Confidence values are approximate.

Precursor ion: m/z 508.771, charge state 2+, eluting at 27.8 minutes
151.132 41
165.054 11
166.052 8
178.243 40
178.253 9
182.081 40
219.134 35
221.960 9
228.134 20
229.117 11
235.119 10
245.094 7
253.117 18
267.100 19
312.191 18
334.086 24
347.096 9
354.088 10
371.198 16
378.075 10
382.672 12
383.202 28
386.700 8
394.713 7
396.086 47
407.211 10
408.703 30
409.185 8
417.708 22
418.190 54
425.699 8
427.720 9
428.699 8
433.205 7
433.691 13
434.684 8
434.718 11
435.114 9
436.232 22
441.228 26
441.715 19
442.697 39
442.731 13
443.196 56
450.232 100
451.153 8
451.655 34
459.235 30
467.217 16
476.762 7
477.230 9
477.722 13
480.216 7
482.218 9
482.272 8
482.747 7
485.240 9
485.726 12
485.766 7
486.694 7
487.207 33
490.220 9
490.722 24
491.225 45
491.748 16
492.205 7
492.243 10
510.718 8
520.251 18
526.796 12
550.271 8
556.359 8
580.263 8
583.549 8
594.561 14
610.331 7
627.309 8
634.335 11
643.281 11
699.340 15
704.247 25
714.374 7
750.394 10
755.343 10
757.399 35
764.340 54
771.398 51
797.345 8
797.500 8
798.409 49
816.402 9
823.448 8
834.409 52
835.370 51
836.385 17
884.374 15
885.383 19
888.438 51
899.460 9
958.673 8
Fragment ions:
y2-H2O+ 228.134
y2-NH3+ 229.117
y3+ 383.202
b3+ 407.211
b7-H2O++ 441.228
b7-NH3++ 441.715
b7++ 450.232
y4+ 482.272
y5+ 610.331
b5+ 634.335
y6+ 757.399
b6+ 771.398
y7+ 888.438
b7+ 899.460
Call: KMFQVHQV, 99%
Modified residues: none
Theoretical neutral mass: 1015.5273 Da
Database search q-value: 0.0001
Protein: Ubiquitin-associated domain-containing protein 2 (UBAC2, Q8NBM4)
Protein positions: 196-203
Organism: Homo sapiens
Order not shown by the fragments: none

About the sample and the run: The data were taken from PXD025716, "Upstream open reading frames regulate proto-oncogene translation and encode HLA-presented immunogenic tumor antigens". The biological source of the sample is Homo sapiens. The sample: material: CD34-enriched hematopoietic progenitor cells from mobilized blood; clinical group: benign (no hematological malignancy); extract: HLA class I peptides (W6/32 immunoaffinity); method: nano-LC-MS/MS, Orbitrap Fusion Lumos, CID, positive. The peptides were analyzed without enzymatic digestion. The data were collected using CID fragmentation.